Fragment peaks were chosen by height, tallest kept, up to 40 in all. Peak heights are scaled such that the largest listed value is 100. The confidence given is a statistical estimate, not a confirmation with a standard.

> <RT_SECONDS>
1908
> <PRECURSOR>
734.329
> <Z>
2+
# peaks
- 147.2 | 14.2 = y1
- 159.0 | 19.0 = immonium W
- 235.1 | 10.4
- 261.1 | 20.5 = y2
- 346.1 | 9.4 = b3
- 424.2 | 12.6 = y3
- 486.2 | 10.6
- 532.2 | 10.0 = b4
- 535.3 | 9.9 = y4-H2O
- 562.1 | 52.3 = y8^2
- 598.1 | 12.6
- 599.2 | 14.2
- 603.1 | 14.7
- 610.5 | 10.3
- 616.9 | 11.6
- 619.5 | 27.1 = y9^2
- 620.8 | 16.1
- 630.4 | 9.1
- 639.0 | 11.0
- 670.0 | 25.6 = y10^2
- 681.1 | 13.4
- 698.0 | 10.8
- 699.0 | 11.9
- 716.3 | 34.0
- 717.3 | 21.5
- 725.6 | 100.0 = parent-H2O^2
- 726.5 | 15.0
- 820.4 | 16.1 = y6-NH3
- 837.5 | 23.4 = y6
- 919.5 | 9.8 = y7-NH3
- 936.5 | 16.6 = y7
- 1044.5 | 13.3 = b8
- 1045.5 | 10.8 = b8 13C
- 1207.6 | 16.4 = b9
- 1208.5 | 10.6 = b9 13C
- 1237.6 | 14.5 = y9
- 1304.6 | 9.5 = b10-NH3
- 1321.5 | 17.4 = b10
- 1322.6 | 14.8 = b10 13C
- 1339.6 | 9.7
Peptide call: ETDWVRQEM[Dioxidation]NK
Confidence: probable, 90%
Elemental formula: C60H94N18O23S; Theoretical neutral mass: 1466.6460 Da; Intensity explained: 67%; Backbone bonds with an ion: 8 of 10

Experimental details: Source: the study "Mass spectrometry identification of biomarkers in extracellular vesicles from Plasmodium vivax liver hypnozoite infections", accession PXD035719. Conditions of this sample: material: plasma extracellular vesicles. Enzymatic digestion was performed using trypsin. Data were collected with HCD fragmentation on Orbitrap Fusion Lumos. Fragments were measured at unit resolution, so match them within 0.5 m/z.